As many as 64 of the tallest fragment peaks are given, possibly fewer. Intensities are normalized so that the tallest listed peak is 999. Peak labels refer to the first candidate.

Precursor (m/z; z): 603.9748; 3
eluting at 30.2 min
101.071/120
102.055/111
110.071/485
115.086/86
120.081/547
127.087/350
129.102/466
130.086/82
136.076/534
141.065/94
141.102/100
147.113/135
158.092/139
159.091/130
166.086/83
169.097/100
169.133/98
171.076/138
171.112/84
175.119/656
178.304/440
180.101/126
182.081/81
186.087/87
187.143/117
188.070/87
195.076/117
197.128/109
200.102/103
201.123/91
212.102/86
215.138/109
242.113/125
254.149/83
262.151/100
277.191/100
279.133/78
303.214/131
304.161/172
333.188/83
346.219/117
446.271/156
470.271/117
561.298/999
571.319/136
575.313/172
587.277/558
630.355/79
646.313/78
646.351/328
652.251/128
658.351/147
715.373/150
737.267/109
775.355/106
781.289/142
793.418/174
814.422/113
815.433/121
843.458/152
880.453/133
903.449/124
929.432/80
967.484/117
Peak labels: 101.07 (Q immonium); 102.06 (E immonium); 120.08 (F immonium); 158.09 (y(1)-NH3); 175.12 (y(1)); 262.15 (y(2)); 333.19 (y(3)); 446.27 (y(4)); 470.27 (b(4)); 571.32 (b(5)); 575.31 (y(5)); 630.36 (a(6)); 646.35 (y(6)); 658.35 (b(6)); 715.37 (b(7)); 793.42 (y(7)); 880.45 (y(8)); 967.48 (y(9))
Match: RAEITSGQSSFAELASR
Reliability: 0.99
Matched intensity: 30%
Bond coverage: 13 of 16
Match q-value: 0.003
Neutral mass: 1808.903 Da

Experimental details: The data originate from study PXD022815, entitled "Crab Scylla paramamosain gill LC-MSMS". Derived from Scylla paramamosain. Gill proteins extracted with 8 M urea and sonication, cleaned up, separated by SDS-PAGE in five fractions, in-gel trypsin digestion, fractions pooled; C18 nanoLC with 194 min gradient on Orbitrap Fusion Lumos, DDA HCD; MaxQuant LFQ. Cleaved with trypsin. Mass spectrometer: Orbitrap Fusion Lumos. Fragmentation method: HCD.